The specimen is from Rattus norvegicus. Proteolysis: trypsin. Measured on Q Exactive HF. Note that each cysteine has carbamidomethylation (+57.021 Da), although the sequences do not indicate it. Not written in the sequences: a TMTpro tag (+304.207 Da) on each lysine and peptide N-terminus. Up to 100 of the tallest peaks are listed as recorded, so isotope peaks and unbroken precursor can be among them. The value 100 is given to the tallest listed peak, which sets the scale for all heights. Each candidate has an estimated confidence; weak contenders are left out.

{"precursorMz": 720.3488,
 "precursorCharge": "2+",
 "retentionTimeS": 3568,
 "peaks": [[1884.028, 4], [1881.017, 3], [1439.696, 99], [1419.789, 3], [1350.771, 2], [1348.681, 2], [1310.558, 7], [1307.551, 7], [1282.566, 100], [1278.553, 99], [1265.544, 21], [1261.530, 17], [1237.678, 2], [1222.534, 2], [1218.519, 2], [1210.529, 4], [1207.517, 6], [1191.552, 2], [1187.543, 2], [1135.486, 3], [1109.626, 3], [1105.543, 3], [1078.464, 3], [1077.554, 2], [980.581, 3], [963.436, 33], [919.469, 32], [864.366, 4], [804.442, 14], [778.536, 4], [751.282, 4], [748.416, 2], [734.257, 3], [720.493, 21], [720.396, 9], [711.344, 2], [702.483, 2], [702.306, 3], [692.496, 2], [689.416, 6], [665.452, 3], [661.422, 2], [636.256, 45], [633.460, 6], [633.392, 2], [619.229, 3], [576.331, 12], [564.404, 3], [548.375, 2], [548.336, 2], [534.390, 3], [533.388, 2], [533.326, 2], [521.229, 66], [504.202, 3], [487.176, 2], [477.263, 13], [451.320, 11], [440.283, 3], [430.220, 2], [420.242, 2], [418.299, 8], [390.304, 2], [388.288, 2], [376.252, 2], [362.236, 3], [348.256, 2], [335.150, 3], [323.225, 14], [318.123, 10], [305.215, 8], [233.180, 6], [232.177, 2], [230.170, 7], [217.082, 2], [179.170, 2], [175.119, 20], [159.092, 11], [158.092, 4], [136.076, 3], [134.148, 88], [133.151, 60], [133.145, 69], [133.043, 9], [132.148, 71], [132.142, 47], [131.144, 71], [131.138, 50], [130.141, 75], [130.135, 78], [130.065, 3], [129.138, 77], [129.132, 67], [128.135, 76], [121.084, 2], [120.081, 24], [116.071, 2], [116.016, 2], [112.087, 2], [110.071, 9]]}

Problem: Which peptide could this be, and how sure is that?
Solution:
1. GDVIDDWCR [almost certain]

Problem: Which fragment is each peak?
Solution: 112.087 is immonium R-NH3, 128.135 is tag reporter, 129.132 is tag reporter, 129.138 is tag reporter, 130.135 is tag reporter, 130.141 is tag reporter, 131.138 is tag reporter, 131.144 is tag reporter, 132.142 is tag reporter, 132.148 is tag reporter, 133.043 is immonium C(cam), 133.145 is tag reporter, 133.151 is tag reporter, 134.148 is tag reporter, 158.092 is y(1)-NH3, 159.092 is immonium W, 175.119 is y(1), 305.215 is tag ion, 318.123 is y(2)-NH3, 335.150 is y(2), 362.236 is b(1), 477.263 is b(2), 504.202 is y(3)-NH3, 521.229 is y(3), 548.336 is a(3), 576.331 is b(3), 619.229 is y(4)-NH3, 636.256 is y(4), 661.422 is a(4), 689.416 is b(4), 711.344 is prec-H2O^2, 734.257 is y(5)-NH3, 751.282 is y(5), 804.442 is b(5), 864.366 is y(6), 919.469 is b(6), 963.436 is y(7), 1077.554 is a(7), 1078.464 is y(8), 1105.543 is b(7), 1439.696 is prec

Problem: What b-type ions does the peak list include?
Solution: b1, b2, b3, b4, b5, b6 and b7.

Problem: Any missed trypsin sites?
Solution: Count: 0.

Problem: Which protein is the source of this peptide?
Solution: Astrotactin-2 (Astn2, A0A096MK06), residues 1055 to 1063 (shared; other genes: 1).

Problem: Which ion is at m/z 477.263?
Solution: For m/z 477.263, the assignment is b(2): the first 2 residues (GD), charge 1+.